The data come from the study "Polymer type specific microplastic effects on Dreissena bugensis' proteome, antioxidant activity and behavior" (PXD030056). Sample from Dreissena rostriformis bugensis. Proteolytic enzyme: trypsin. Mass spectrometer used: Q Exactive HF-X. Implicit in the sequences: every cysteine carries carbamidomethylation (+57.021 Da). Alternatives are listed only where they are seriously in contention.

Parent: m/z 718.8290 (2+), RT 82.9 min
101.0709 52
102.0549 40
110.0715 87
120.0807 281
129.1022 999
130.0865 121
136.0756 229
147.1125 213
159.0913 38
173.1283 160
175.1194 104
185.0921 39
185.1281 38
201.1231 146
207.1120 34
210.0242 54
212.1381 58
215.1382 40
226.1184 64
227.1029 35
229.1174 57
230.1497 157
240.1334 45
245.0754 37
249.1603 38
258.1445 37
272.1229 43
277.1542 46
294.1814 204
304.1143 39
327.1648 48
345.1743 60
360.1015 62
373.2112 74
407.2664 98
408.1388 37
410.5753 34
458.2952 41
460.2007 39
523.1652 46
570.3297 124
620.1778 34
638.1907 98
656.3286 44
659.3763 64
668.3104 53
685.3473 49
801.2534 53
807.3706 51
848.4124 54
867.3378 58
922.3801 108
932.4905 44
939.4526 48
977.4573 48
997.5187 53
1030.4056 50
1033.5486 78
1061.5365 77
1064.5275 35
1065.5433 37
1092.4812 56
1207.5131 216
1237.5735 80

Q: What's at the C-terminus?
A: Lysine, symbol K.

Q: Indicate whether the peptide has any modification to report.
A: None to report.

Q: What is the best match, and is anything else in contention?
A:
  TKDDEYDYLFK, probability 99%

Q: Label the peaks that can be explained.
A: 147.1125 y1 | 294.1814 y2 | 407.2664 y3 | 570.3297 y4 | 685.3473 y5 | 848.4124 y6 | 977.4573 y7 | 1092.4812 y8 | 1207.5131 y9 | 668.3104 y10^2 | 230.1497 b2 | 345.1743 b3 | 460.2007 b4 | 867.3378 b7 | 1030.4056 b8 | 129.1022 y1-H2O | 130.0865 y1-NH3 | 277.1542 y2-NH3 | 212.1381 b2-H2O | 327.1648 b3-H2O | 360.1015 int. DDE | 408.1388 int. DEY | 523.1652 int. DDEY | 102.0549 immonium E | 120.0807 immonium F | 136.0756 immonium Y

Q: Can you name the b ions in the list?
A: b2, b3, b4, b7 and b8.

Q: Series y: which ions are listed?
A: y1, y2, y3, y4, y5, y6, y7, y8, y9 and y10.

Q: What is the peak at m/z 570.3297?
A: mz=570.3297; ion=y4; description=the last 4 residues (YLFK), charge 1+